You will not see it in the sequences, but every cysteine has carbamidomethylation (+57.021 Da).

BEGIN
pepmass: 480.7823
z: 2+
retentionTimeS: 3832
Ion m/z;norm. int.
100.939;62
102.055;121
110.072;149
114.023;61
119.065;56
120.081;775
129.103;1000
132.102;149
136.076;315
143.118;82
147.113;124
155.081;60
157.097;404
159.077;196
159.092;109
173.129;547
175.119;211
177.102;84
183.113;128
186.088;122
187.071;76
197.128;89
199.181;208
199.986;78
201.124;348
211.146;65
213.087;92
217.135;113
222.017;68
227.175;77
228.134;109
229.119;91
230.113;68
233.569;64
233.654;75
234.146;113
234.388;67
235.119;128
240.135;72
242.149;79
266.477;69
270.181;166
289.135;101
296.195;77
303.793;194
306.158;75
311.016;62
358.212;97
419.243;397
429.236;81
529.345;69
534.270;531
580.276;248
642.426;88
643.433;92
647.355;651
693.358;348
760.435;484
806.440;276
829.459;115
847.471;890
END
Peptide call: ISIIDIMR (99%)
Modified residues: none
Calculated mass: 959.5474 Da
Share of listed intensity explained: 39%
Cleavages seen: 7 of 7
Protein match: Uncharacterized protein LOC116303554 (LOC116303554, A0A6P8IQ10)
Position in protein: 61-68
Observed mass: 959.550 Da
Order not fixed by the main ion series: none
Peak assignments: 173.129 (a2), 175.119 (y1), 183.113 (b2-H2O), 201.124 (b2), 289.135 (y2-NH3), 296.195 (b3-H2O), 306.158 (y2), 419.243 (y3), 429.236 (int. SIID), 534.270 (y4), 647.355 (y5), 760.435 (y6), 829.459 (y7-H2O), 847.471 (y7)

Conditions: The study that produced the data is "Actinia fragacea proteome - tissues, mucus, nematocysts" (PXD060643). organism=Actinia fragacea. Recorded for this sample: extract: SDT buffer protein extract, trypsin digest. Cleavage enzyme: trypsin. Spectra were recorded on Q Exactive HF using HCD fragmentation.